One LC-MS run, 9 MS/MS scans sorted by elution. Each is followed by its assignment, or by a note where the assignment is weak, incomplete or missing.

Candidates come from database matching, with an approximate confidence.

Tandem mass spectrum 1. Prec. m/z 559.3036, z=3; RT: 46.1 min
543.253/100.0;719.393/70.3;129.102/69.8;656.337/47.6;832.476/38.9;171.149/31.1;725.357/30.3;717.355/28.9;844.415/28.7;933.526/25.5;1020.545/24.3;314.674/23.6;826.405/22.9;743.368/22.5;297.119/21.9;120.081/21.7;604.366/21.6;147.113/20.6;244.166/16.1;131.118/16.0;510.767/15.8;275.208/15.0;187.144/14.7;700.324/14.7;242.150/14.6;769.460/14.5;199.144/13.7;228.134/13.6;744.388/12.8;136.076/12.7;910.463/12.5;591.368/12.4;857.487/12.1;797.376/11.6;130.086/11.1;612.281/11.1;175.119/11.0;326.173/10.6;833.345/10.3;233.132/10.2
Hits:
- GRVDN(deam)ISTLDSEIKK (very likely, 90%)
Source protein: C-type lectin domain family 4 member K (CD207, Q9UJ71)
Observed mass: 1674.889 Da
Stretches of unproven order: G1-N5, S11-I13
Ion assignments: [(543.25, "b5"), (719.39, "y6"), (129.10, "y1-H2O"), (656.34, "b6"), (832.48, "y7"), (725.36, "b7-H2O"), (844.42, "b8"), (933.53, "y8"), (826.41, "b8-H2O"), (743.37, "b7"), (604.37, "y5"), (147.11, "y1"), (275.21, "y2"), (130.09, "y1-NH3")]

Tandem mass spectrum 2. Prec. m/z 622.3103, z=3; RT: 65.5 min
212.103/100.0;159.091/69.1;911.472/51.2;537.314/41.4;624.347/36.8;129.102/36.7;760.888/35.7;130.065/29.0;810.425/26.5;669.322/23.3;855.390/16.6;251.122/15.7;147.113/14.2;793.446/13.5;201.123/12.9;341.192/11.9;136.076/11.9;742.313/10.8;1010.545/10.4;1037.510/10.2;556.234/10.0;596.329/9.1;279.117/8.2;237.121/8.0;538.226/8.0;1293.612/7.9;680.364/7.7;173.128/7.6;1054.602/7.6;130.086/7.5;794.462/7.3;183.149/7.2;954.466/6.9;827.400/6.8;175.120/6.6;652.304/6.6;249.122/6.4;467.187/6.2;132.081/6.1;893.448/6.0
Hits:
- IPN(deam)NTQWVTWSPVGHK (long shot, 35%)
- IPNN(deam)TQWVTWSPVGHK (long shot, 30%)
- IPNNTQ(deam)WVTWSPVGHK (long shot, 20%)
The fragments leave the site open.
Source protein: Dipeptidyl peptidase 4 (DPP4, P27487)
Observed mass: 1863.909 Da
Ion assignments (first sequence): [(159.09, "W immonium"), (911.47, "y8"), (537.31, "y5"), (624.35, "y6"), (129.10, "y1-H2O"), (810.43, "y7"), (669.32, "b6"), (855.39, "b7"), (147.11, "y1"), (201.12, "int VT"), (341.19, "y3"), (742.31, "int PN(deam)NTQW"), (1010.55, "y9"), (1037.51, "b9-H2O"), (556.23, "int PN(deam)NTQ"), (173.13, "int VT-CO"), (130.09, "y1-NH3"), (183.15, "a2"), (954.47, "b8"), (827.40, "a7")]

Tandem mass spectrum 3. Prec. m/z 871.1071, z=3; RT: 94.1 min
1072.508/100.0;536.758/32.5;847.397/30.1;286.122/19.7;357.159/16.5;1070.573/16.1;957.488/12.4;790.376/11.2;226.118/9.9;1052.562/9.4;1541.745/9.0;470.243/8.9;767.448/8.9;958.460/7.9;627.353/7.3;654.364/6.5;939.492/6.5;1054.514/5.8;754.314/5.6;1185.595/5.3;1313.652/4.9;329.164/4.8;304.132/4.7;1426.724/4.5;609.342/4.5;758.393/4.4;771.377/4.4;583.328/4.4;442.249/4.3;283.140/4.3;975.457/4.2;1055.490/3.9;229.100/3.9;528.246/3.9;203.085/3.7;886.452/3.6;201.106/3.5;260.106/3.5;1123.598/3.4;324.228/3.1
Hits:
- MATPLLMQALPMGALPQGPMQN(deam)ATK (toss-up, 60%)
- MATPLLMQALPMGALPQGPMQ(deam)NATK (toss-up, 40%)
The fragments leave the site open.
Source protein: HLA class II histocompatibility antigen gamma chain (CD74, P04233)
Observed mass: 2610.299 Da
Ion assignments (first sequence): [(1072.51, "y10"), (536.76, "y10 2+"), (847.40, "y8"), (286.12, "b3-H2O"), (357.16, "int PMQ"), (1070.57, "b10"), (957.49, "b9"), (790.38, "y7"), (226.12, "int PQ"), (1052.56, "b10-H2O"), (1541.75, "y15"), (470.24, "int PMGAL"), (627.35, "b6"), (654.36, "int PLLMQA"), (1185.60, "y11"), (1313.65, "y13"), (304.13, "b3"), (1426.72, "b14"), (609.34, "b6-H2O"), (758.39, "b7"), (771.38, "y15 2+"), (583.33, "int PLLMQ"), (283.14, "int PQG"), (975.46, "y9"), (1055.49, "y10-NH3"), (229.10, "int PM"), (528.25, "y10-NH3 2+"), (203.09, "b2"), (886.45, "b8"), (201.11, "int PM-CO"), (260.11, "int MQ"), (324.23, "int PLL")]

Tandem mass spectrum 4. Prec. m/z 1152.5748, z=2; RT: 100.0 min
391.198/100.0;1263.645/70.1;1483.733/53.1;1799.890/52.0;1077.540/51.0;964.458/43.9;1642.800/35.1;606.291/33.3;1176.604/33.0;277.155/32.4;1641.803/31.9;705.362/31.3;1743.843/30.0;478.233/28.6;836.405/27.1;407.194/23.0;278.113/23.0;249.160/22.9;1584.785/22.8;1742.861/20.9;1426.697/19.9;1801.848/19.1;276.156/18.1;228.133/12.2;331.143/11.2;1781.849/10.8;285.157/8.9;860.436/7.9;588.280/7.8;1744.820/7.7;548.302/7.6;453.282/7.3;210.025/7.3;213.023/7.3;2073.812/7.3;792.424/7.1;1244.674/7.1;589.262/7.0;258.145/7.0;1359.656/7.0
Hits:
- IYNLGTGTGYSVLQMVQAMEK at M+1 (very likely, 90%)
Source protein: UDP-glucose 4-epimerase (GALE, Q14376)
Observed mass: 2303.135 Da (M+1 peak)
Stretches of unproven order: I1-Y2, E20-K21
Ion assignments: [(391.20, "b3"), (1263.65, "y11"), (1483.73, "y13"), (1799.89, "y17"), (1077.54, "y9"), (964.46, "y8"), (1642.80, "y15 M+1"), (606.29, "y5"), (1176.60, "y10"), (277.16, "b2"), (1641.80, "y15"), (705.36, "y6"), (478.23, "y4"), (836.41, "y7"), (407.19, "y3"), (278.11, "int YN"), (249.16, "a2"), (1584.79, "y14"), (1742.86, "y16"), (1426.70, "y12"), (276.16, "y2"), (228.13, "int NL"), (331.14, "int QAM"), (1781.85, "y17-H2O"), (285.16, "int NLG"), (588.28, "y5-H2O"), (589.26, "y5-NH3"), (258.15, "y2-H2O")]

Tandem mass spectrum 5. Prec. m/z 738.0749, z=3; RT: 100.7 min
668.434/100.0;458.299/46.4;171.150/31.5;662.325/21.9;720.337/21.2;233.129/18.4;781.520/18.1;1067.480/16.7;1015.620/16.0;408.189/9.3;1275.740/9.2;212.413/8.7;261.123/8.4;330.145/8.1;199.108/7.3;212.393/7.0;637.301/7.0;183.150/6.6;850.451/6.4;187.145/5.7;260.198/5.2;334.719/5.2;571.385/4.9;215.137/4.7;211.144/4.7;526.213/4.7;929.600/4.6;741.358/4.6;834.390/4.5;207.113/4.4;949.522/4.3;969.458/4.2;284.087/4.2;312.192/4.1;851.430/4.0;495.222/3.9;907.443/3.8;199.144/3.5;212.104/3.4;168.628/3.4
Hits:
- VVPYFTQTPYSFLPLPTIK at M+1 (very likely, 90%)
Source protein: Basement membrane-specific heparan sulfate proteoglycan core protein (HSPG2, P98160)
Observed mass: 2211.203 Da (M+1 peak)
Stretches of unproven order: P3-T8, P9-Y10, S11-F12, P16-T17, I18-K19
Ion assignments: [(668.43, "y6"), (458.30, "y4"), (171.15, "a2"), (233.13, "int PY-CO"), (781.52, "y7"), (1015.62, "y9"), (408.19, "int PYF"), (1275.74, "y11"), (261.12, "int PY"), (199.11, "int TP"), (637.30, "int PYFTQ"), (183.15, "int LP-CO"), (260.20, "y2"), (334.72, "y6 2+"), (571.39, "y5"), (211.14, "int LP"), (949.52, "y16-H2O 2+"), (312.19, "int LPT"), (495.22, "int PYSF"), (199.14, "b2")]

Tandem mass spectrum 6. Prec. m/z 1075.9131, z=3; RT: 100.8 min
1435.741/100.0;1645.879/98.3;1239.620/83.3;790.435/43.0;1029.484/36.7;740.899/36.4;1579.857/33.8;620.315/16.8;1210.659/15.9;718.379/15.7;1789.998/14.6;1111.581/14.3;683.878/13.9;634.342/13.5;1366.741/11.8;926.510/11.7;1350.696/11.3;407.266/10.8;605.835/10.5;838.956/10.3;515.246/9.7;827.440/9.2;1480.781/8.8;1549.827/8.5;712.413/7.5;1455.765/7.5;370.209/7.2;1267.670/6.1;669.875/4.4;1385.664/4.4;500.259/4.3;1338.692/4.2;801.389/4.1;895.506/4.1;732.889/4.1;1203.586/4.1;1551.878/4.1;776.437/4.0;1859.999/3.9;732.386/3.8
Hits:
- KYAHLVDVGQVGVNVPIPVPLPMFSFTGSR at M+1 (very likely, 90%)
Source protein: Methylmalonate-semialdehyde/malonate-semialdehyde dehydrogenase [acylating], mitochondrial (ALDH6A1, Q02252)
Observed mass: 3224.717 Da (M+1 peak)
Stretches of unproven order: K1-H4, L5-V6, G9-Q10, P20-L21, P22-M23, F24-R30
Ion assignments: [(1435.74, "y13"), (1645.88, "y15"), (1239.62, "y11"), (790.44, "b15 2+"), (1029.48, "y9"), (740.90, "b14 2+"), (1579.86, "b15"), (620.32, "y11 2+"), (1210.66, "b11"), (718.38, "y13 2+"), (1790.00, "b17"), (1111.58, "b10"), (683.88, "b13 2+"), (634.34, "b12 2+"), (1366.74, "b13"), (926.51, "b8"), (407.27, "int VPIP"), (605.84, "b11 2+"), (838.96, "b16 2+"), (515.25, "y9 2+"), (827.44, "b7"), (1480.78, "b14"), (712.41, "b6"), (370.21, "int VGVN"), (1267.67, "b12"), (500.26, "b4"), (1338.69, "y12"), (801.39, "y7"), (895.51, "b17 2+"), (732.89, "b14-NH3 2+ M+1"), (732.39, "b14-NH3 2+")]

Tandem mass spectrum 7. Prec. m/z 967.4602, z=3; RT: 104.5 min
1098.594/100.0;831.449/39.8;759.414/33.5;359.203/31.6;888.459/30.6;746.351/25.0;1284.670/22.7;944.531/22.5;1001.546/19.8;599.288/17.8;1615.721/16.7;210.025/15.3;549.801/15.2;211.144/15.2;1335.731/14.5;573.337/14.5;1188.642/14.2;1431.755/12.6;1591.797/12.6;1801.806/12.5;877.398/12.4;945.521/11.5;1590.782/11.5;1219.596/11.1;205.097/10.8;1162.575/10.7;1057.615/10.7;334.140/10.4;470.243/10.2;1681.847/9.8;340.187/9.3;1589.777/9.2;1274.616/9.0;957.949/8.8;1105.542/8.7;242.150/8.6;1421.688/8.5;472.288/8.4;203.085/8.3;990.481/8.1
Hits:
- FGEENIEVYHSYFWPLEWTIPSR at M+1 (toss-up, 60%)
- FGEEN(deam)IEVYHSYFWPLEWTIPSR (long shot, 30%)
A deamidated peptide is hard to tell from a heavier isotope of the unmodified one.
Source protein: Thioredoxin reductase 1, cytoplasmic (TXNRD1, Q16881)
Observed mass: 2899.359 Da (M+1 peak)
Ion assignments (first sequence): [(1098.59, "y9"), (759.41, "y6"), (359.20, "y3"), (888.46, "y7"), (1284.67, "y10"), (1001.55, "y8"), (1615.72, "b13"), (549.80, "y9 2+"), (211.14, "int PL"), (573.34, "y5"), (1431.76, "y11"), (1801.81, "b14"), (205.10, "b2"), (334.14, "b3"), (1681.85, "y13"), (340.19, "int PLE"), (1274.62, "y20-H2O 2+"), (1105.54, "y17 2+"), (472.29, "y4")]

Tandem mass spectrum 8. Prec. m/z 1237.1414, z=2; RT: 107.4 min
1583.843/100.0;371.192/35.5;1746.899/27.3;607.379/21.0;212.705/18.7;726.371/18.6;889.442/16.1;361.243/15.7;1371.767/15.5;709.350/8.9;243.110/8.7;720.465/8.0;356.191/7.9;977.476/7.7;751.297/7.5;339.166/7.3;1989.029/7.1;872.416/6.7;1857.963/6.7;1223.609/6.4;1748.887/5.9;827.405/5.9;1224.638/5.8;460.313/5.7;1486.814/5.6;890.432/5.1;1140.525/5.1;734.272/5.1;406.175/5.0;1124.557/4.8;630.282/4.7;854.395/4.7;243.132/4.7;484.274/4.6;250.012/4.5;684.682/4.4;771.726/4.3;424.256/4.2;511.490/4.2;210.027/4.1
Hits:
- LEQLNQYPDFNNYLIFVLTK at M+1 (very likely, 90%)
Source protein: Transportin-1 (TNPO1, Q92973)
Observed mass: 2472.268 Da (M+1 peak)
Stretches of unproven order: L1-E2, N5-Q6, F10-L14, L18-K20
Ion assignments: [(1583.84, "y13"), (371.19, "b3"), (1746.90, "y14"), (607.38, "y5"), (726.37, "b6"), (889.44, "b7"), (361.24, "y3"), (1371.77, "y11"), (709.35, "b6-NH3"), (243.11, "int NQ"), (720.47, "y6"), (356.19, "int QLN"), (1989.03, "y16"), (872.42, "b7-NH3"), (1857.96, "y15-NH3"), (460.31, "y4"), (1486.81, "y12"), (406.18, "int NQY"), (243.13, "b2"), (484.27, "b4")]

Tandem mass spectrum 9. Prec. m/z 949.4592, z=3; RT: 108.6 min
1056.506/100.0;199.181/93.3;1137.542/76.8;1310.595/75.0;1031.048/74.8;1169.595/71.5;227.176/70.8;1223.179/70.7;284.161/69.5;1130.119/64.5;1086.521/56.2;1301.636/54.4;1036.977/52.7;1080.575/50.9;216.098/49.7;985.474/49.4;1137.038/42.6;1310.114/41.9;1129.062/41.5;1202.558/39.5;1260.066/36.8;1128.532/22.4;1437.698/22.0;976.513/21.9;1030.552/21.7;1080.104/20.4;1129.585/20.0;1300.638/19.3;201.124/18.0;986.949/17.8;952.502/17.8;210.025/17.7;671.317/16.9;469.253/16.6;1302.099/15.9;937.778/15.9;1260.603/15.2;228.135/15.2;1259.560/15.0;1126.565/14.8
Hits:
- LLTNMTVTNEYQHMLANSISDFFR at M+1 (likely, 75%)
- LLTN(deam)MTVTNEYQHMLANSISDFFR (long shot, 15%)
A deamidated peptide is hard to tell from a heavier isotope of the unmodified one.
Source protein: Armadillo repeat-containing X-linked protein 3 (ARMCX3, Q9UH62)
Observed mass: 2845.356 Da (M+1 peak)
Ion assignments (first sequence): [(1056.51, "y9"), (199.18, "a2"), (1137.54, "y19 2+ M+1"), (1169.60, "y10"), (227.18, "b2"), (1086.52, "y18 2+"), (1301.64, "y11 M+1"), (1036.98, "y17 2+"), (216.10, "int TN"), (985.47, "y8"), (1137.04, "y19 2+"), (1310.11, "y22 2+"), (1202.56, "y20 2+"), (1128.53, "y19-NH3 2+"), (1437.70, "y12"), (1300.64, "y11"), (201.12, "int TV"), (671.32, "y5"), (469.25, "y3")]

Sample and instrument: Organism of origin: Homo sapiens. Recorded for this sample: material: lung tissue; clinical group: lung adenocarcinoma tumor; method: nanoLC-MS/MS, Q Exactive Plus, data-dependent, label-free. Protease used: trypsin. Fragmentation by HCD.